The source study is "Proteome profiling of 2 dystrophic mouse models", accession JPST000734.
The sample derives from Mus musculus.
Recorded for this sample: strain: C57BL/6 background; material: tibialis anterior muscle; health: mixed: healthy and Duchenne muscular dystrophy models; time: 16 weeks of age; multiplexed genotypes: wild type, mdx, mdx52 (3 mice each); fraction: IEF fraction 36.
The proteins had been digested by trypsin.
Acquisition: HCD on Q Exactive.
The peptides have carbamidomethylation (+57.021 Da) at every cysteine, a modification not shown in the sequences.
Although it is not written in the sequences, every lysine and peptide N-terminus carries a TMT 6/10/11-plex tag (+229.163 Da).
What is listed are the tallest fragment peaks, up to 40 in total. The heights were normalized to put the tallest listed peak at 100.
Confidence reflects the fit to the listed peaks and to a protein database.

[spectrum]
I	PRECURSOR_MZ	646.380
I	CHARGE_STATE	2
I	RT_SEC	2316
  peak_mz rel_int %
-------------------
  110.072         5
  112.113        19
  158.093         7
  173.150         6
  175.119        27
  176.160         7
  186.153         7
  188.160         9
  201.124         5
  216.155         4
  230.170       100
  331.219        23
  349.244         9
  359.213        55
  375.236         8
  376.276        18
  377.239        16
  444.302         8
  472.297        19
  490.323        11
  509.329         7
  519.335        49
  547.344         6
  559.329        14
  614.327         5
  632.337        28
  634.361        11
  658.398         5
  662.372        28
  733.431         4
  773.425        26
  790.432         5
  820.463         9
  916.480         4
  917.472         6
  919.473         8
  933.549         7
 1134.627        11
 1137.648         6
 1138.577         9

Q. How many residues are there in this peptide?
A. Its length is 7 residues.

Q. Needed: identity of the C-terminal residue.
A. It is lysine (K).

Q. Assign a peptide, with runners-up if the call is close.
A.
- EISVDE[+14.0157]K	0.90

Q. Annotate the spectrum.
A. 201.124: int IS, 230.170: tag ion, 331.219: a1, 359.213: b1, 376.276: y1, 444.302: a2, 472.297: b2, 519.335: y2, 559.329: b3, 634.361: y3, 658.398: b4, 733.431: y4, 773.425: b5, 820.463: y5, 916.480: b6, 933.549: y6

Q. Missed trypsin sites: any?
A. No, none.